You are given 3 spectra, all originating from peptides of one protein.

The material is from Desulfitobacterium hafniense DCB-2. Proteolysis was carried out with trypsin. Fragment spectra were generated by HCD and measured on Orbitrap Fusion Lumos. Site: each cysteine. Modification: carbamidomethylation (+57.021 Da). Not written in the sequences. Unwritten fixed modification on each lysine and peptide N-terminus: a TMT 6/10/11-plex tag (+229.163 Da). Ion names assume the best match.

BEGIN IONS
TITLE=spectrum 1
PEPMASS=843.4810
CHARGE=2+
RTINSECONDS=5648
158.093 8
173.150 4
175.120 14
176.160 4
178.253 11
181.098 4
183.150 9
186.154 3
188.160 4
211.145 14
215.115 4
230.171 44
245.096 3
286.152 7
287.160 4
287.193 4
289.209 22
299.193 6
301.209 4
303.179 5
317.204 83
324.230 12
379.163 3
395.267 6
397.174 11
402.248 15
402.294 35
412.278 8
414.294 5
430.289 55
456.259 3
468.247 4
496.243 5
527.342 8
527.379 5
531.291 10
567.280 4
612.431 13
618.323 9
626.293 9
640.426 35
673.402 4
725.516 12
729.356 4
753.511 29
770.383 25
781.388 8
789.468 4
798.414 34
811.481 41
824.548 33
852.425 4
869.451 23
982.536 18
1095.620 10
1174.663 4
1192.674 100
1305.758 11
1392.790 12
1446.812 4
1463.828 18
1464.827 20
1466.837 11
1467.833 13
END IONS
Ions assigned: 175.120 y1 | 303.179 y3 | 402.248 y4 | 531.291 y5 | 618.323 y6 | 317.204 b1 | 430.289 b2 | 527.342 b3 | 640.426 b4 | 753.511 b5 | 824.548 b6 | 158.093 y1-17 | 215.115 y2-17 | 286.152 y3-17 | 798.414 y8-64 | 869.451 y9-64 | 982.536 y10-64 | 1095.620 y11-64 | 1192.674 y12-64 | 1305.758 y13-64 | 412.278 b2-18 | 289.209 a1 | 402.294 a2 | 612.431 a4 | 725.516 a5 | 811.481 parent-64^2 | 324.230 int(LPL) | 395.267 int(PLLA) | 230.171 cleaved tag
First choice: SLPLLAPM(ox)SEVAGR, near certain, 99%

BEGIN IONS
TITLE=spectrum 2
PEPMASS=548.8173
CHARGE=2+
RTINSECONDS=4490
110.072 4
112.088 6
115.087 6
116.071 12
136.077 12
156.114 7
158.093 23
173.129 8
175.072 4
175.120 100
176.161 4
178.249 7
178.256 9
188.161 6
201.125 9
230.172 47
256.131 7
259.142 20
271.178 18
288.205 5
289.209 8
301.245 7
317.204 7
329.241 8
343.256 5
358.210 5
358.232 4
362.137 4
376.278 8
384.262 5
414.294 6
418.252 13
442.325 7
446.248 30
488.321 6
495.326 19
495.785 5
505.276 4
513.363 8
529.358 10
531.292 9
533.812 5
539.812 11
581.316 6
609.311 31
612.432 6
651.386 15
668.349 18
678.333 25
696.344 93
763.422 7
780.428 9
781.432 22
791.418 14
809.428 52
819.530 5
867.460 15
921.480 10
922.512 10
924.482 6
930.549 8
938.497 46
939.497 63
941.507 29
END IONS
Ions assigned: 175.120 y1 | 288.205 y2 | 488.321 y4 | 651.386 y5 | 780.428 y6 | 317.204 b1 | 446.248 b2 | 609.311 b3 | 696.344 b4 | 809.428 b5 | 922.512 b6 | 158.093 y1-17 | 271.178 y2-17 | 384.262 y3-17 | 678.333 b4-18 | 791.418 b5-18 | 289.209 a1 | 418.252 a2 | 581.316 a3 | 668.349 a4 | 781.432 a5 | 539.812 parent-18^2 | 173.129 int(SL-28) | 201.125 int(SL) | 112.088 imm R-17 | 136.077 imm Y | 230.172 cleaved tag
First choice: SEYSLLR, near certain, 99%

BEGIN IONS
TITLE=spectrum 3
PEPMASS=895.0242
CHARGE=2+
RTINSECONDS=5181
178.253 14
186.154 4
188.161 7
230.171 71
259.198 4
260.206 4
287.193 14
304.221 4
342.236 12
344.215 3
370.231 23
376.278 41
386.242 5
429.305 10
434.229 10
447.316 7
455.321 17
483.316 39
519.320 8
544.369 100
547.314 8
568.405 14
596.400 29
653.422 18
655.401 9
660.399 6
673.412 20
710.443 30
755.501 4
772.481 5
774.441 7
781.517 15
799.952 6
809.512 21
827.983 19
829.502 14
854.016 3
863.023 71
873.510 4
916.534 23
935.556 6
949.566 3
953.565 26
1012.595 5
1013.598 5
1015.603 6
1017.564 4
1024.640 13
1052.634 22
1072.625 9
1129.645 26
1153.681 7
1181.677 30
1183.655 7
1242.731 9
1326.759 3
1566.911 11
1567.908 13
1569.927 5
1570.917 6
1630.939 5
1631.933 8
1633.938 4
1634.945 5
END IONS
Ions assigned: 376.278 y1 | 447.316 y2 | 544.369 y3 | 673.412 y4 | 772.481 y5 | 829.502 y6 | 916.534 y7 | 1015.603 y8 | 1072.625 y9 | 1129.645 y10 | 1242.731 y11 | 287.193 b1 | 434.229 b2 | 547.314 b3 | 660.399 b4 | 774.441 b6 | 873.510 b7 | 1017.564 b9 | 429.305 y2-18 | 655.401 y4-18 | 370.231 b2-64 | 483.316 b3-64 | 596.400 b4-64 | 653.422 b5-64 | 710.443 b6-64 | 809.512 b7-64 | 953.565 b9-64 | 1052.634 b10-64 | 1181.677 b11-64 | 259.198 a1 | 519.320 a3 | 863.023 parent-64^2 | 230.171 cleaved tag
First choice: GM(ox)LLGGVSGVEPAK, near certain, 99%

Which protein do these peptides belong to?
Alanine dehydrogenase (Dhaf_2068, B8FRW7).

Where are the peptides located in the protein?
SEYSLLR (80-86), SLPLLAPMSEVAGR (126-139), GMLLGGVSGVEPAK (157-170).

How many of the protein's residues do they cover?
Coverage 9% (35/371 residues).